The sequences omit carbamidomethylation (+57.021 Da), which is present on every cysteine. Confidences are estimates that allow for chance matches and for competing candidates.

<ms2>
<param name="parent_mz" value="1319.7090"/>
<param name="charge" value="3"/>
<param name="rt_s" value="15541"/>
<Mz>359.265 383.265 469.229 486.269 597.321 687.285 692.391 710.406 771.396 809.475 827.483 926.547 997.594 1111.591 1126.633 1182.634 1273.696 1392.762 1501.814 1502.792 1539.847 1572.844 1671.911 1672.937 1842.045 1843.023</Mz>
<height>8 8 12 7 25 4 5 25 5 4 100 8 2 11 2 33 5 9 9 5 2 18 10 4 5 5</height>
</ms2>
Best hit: VIVAINKDEEAPIFQVADYGLVADLFEAVPELEKLV (0.90)
Modifications: none; Bonds covered: 15 of 35; Order not fixed by the main ion series: V1-A4, I5-E10, P12-I13, Q15-Y19, G20-L21, D24-L25, P30-E33, K34-V36
Interpreted peaks: y3 at 359.265; y7 at 827.483; y8 at 926.547; y9 at 997.594; y10 at 1126.633; y11 at 1273.696; y13 at 1501.814; y14 at 1572.844; y15 at 1671.911; y17 at 1842.045; b4 at 383.265; b10 at 1111.591; b11 at 1182.634; b13 at 1392.762; b14 at 1539.847; y7-H2O at 809.475; int(PELE) at 469.229; int(PIFQ) at 486.269; int(PELEK) at 597.321; int(PELEKL) at 710.406

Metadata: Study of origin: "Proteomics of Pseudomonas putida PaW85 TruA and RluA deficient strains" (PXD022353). Taxonomy: Pseudomonas putida KT2440. The sample: strain: PaW85 (KT2440 isogenic); material: whole cells; genotype: wild type; medium: M9 glucose + casamino acids; time: mid-log phase. Protein cleavage by trypsin. Mass spectrometer: LTQ Orbitrap XL.